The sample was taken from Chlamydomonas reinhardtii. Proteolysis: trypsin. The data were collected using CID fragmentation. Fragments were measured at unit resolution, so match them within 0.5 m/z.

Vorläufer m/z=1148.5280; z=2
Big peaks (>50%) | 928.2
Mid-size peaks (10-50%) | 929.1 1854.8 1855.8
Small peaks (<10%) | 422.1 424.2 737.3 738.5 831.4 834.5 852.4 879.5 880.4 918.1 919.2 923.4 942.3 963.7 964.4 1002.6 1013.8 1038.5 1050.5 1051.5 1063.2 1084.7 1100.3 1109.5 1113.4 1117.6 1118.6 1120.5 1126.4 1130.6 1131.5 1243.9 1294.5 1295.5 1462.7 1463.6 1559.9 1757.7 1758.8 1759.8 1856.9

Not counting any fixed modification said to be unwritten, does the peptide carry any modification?
Yes, the following: carbamidomethylation on C21.

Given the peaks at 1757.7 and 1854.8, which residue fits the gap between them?
Gap 97.1: proline (P), residue mass 97.1.

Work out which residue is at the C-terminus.
Arginine, i.e. R.

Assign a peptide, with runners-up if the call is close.
1. GLVTAPPPTPAGQAGEDAEDC(+57.02)SR - 0.99

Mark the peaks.
m/z 928.2: y18++
m/z 1854.8: y18
m/z 1855.8: y18 isotope
m/z 963.7: y19++
m/z 1462.7: y14
m/z 1758.8: y17 isotope
m/z 1757.7: y17
m/z 1463.6: y14 isotope
m/z 737.3: y6
m/z 1759.8: b19
m/z 1002.6: b11
m/z 1109.5: y10